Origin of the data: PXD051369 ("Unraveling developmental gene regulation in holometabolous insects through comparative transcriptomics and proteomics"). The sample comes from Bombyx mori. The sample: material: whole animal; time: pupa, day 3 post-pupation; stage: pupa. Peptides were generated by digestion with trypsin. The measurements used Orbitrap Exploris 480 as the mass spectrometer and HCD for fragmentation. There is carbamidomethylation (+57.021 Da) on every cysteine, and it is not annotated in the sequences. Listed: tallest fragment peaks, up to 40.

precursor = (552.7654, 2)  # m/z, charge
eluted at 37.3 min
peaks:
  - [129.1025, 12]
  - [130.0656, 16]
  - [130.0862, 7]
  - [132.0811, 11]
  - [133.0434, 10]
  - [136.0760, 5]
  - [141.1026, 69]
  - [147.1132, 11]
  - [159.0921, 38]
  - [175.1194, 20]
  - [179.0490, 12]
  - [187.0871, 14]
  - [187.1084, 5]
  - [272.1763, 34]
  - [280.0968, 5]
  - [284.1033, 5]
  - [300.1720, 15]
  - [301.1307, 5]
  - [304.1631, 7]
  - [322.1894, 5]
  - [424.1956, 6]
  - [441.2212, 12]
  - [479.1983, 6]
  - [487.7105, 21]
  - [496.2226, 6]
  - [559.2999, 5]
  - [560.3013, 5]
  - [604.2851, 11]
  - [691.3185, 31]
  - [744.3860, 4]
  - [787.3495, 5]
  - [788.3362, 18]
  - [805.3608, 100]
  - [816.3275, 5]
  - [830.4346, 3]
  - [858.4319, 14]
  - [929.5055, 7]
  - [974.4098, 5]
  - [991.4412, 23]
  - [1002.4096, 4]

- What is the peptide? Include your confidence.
  LWNSYHER (near certain, 99%)

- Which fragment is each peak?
  136.0760  imm(Y)
159.0921  imm(W)
175.1194  y1
272.1763  a2
300.1720  b2
301.1307  internal WN
304.1631  y2
424.1956  y3-NH3
441.2212  y3
487.7105  y7-NH3++
496.2226  y7++
604.2851  y4
691.3185  y5
787.3495  y6-H2O
788.3362  y6-NH3
805.3608  y6
974.4098  y7-NH3
991.4412  y7

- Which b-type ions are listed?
  b2.